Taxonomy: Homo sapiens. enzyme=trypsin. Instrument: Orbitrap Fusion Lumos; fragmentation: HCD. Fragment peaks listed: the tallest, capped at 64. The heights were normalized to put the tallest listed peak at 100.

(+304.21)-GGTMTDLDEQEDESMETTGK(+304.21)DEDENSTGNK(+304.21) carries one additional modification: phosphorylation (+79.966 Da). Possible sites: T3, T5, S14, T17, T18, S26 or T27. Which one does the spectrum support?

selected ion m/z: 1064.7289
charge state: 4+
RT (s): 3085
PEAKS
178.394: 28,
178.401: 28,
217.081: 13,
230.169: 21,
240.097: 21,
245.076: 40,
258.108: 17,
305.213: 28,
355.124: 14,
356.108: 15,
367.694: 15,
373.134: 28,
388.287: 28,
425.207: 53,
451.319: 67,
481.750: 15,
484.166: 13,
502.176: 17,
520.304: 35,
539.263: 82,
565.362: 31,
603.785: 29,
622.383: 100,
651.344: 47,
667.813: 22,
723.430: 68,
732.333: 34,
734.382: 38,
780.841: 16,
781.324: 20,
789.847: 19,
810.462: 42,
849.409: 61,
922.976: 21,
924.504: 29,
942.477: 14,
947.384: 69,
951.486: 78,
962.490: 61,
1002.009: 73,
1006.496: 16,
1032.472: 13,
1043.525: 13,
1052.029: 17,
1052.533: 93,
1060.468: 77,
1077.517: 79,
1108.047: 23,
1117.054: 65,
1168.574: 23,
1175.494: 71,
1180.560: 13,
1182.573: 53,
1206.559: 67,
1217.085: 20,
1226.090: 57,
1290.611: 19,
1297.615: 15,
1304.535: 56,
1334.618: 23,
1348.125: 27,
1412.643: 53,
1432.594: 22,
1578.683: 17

site: T5 | peptide: (+304.21)-GGTMT(+79.97)DLDEQEDESMETTGK(+304.21)DEDENSTGNK(+304.21). On the basis of b3 at 520.304 and b4 at 651.344, the site that fits is T5, not T3. Placement on T5 fits b6 at 947.384, b8 at 1175.494 and y17++ at 1226.090; placement on S14 does not. The modification must be on T5, not on T17, to fit b6 at 947.384, y14++ at 1052.533 and b8 at 1175.494.

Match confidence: 0.99
What each peak is:
* 217.081 = ES internal
* 240.097 = EQ-H2O internal
* 245.076 = DE internal
* 258.108 = EQ internal
* 305.213 = tag ion
* 355.124 = DEQ-H2O internal
* 373.134 = DEQ internal
* 451.319 = y1
* 502.176 = DEQE internal
* 520.304 = b3
* 565.362 = y2
* 622.383 = y3
* 651.344 = b4
* 723.430 = y4
* 734.382 = b5-H3PO4
* 810.462 = y5
* 849.409 = b6-H3PO4
* 922.976 = y11++
* 924.504 = y6
* 942.477 = y12-H2O++
* 947.384 = b6
* 951.486 = y12++
* 962.490 = b7-H3PO4
* 1002.009 = y13++
* 1032.472 = a7
* 1043.525 = y14-H2O++
* 1052.533 = y14++
* 1060.468 = b7
* 1077.517 = b8-H3PO4
* 1108.047 = y15-H2O++
* 1117.054 = y15++
* 1168.574 = y8
* 1175.494 = b8
* 1182.573 = y16++
* 1206.559 = b9-H3PO4
* 1217.085 = y17-H2O++
* 1226.090 = y17++
* 1290.611 = y18++
* 1297.615 = y9
* 1304.535 = b9
* 1334.618 = b10-H3PO4
* 1348.125 = y19++
* 1412.643 = y10
* 1432.594 = b10
* 1578.683 = b12-H3PO4